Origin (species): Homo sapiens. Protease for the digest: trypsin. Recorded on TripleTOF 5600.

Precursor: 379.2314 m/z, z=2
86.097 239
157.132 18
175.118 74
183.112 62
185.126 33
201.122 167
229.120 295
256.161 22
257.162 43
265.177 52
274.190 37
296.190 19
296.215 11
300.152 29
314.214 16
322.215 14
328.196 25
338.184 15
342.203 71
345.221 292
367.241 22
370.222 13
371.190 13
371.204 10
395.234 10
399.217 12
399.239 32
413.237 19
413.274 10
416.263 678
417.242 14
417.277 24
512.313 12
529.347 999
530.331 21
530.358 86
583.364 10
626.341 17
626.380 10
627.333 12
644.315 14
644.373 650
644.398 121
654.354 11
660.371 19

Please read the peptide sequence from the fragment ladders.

The neutral mass is 756.448 Da for the 2+ precursor at m/z 379.2314.

We read the y series from the C-terminus, starting from water plus a proton (19.018):
y1 175.118: +156.100 = R
y2 274.190: +99.072 = V
y3 345.221: +71.031 = A
y4 416.263: +71.042 = A
y5 529.347: +113.084 = L/I
y6 644.373: +115.026 = D
Final y -> MH+: 113.08 = L/I

b ladder, read from the N-terminal end, beginning with a proton (1.007):
b2 229.120: +228.113 = maybe D + L/I, or E + V, or M + P; order not shown
b3 342.203: +113.083 = L/I
b4 413.237: +71.034 = A
Last b ion to MH+ minus water: 326.21 = an unassigned stretch

It matches LDIAAVR, which is 756.449 Da by calculation. Telling L from I takes more than these masses.

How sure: secure, 99%
Fragment assignments: {"y1": 175.118, "y2": 274.190, "y3": 345.221, "y4": 416.263, "y5": 529.347, "y5++": 265.177, "y6": 644.373, "b2": 229.120, "b3": 342.203, "b4": 413.237, "y2-NH3": 257.162, "y3-NH3": 328.196, "y4-NH3": 399.239, "y5-NH3": 512.313, "b4-H2O": 395.234, "a2": 201.122, "p-H2O++": 370.222, "int DIAA": 371.190, "L/I immonium": 86.097}